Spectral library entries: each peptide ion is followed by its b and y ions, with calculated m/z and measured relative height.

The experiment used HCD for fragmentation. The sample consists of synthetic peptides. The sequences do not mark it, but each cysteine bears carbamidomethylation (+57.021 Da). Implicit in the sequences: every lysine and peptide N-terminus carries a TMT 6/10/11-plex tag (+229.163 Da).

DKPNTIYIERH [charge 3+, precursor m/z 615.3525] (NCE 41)
m/z 156.077 I 999 <y1+>
m/z 312.178 I 220 <y2+>
m/z 345.197 I 569 <b1+>
m/z 351.731 I 200 <b2++>
m/z 441.220 I 30 <y3+>
m/z 457.279 I 260 <b4++>
m/z 507.803 I 689 <b5++>
m/z 554.305 I 90 <y4+>
m/z 564.345 I 719 <b6++>
m/z 645.877 I 440 <b7++>
m/z 702.419 I 130 <b8++>
m/z 717.368 I 160 <y5+>
m/z 750.430 I 100 <y10++>
m/z 766.940 I 180 <b9++>
m/z 830.452 I 80 <y6+>
m/z 931.500 I 40 <y7+>
m/z 1014.598 I 30 <b5+>
m/z 1142.595 I 120 <y9+>

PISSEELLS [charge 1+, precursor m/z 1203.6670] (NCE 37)
m/z 327.223 I 40 <b1+>
m/z 440.307 I 330 <b2+>
m/z 527.339 I 250 <b3+>
m/z 614.371 I 190 <b4+>
m/z 743.414 I 519 <b5+>
m/z 872.456 I 999 <b6+>
m/z 985.540 I 320 <b7+>
m/z 1098.624 I 130 <b8+>

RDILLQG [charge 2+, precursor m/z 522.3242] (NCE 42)
m/z 204.098 I 319 <y2+>
m/z 317.182 I 64 <y3+>
m/z 364.237 I 999 <b4++>
m/z 386.271 I 149 <b1+>
m/z 420.779 I 553 <b5++>
m/z 484.808 I 255 <b6++>
m/z 501.298 I 489 <b2+>
m/z 614.382 I 361 <b3+>
m/z 727.466 I 765 <b4+>
m/z 840.550 I 276 <b5+>

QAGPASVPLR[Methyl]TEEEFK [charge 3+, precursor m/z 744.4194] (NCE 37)
m/z 120.081 I 20 <imm F>
m/z 358.229 I 999 <b1+>
m/z 376.276 I 330 <y1+>
m/z 429.266 I 460 <b2+>
m/z 486.287 I 410 <b3+>
m/z 523.344 I 310 <y2+>
m/z 591.322 I 30 <y7++>
m/z 610.869 I 60 <b10++>
m/z 652.387 I 200 <y3+>
m/z 654.377 I 140 <b5+>
m/z 661.393 I 10 <b11++>
m/z 696.390 I 130 <y9++>
m/z 725.914 I 70 <b12++>
m/z 741.409 I 410 <b6+>
m/z 745.924 I 30 <y10++>
m/z 781.429 I 190 <y4+>
m/z 789.440 I 40 <y11++>
m/z 790.436 I 80 <b13++>
m/z 824.959 I 30 <y12++>
m/z 840.478 I 360 <b7+>
m/z 854.957 I 90 <b14++>
m/z 873.485 I 130 <y13++>
m/z 901.996 I 270 <y14++>
m/z 910.472 I 110 <y5+>
m/z 928.491 I 40 <b15++>
m/z 937.530 I 420 <b8+>
m/z 1011.520 I 220 <y6+>
m/z 1050.615 I 50 <b9+>
m/z 1391.773 I 20 <y9+>
m/z 1648.911 I 10 <y12+>

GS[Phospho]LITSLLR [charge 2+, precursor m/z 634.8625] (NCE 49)
m/z 175.119 I 999 <y1+>
m/z 287.192 I 270 <b1+>
m/z 288.203 I 110 <y2+>
m/z 401.287 I 70 <y3+>
m/z 454.190 I 50 <b2+>
m/z 488.319 I 150 <y4+>
m/z 589.367 I 120 <y5+>
m/z 680.358 I 40 <b4+>
m/z 702.451 I 90 <y6+>
m/z 815.535 I 40 <y7+>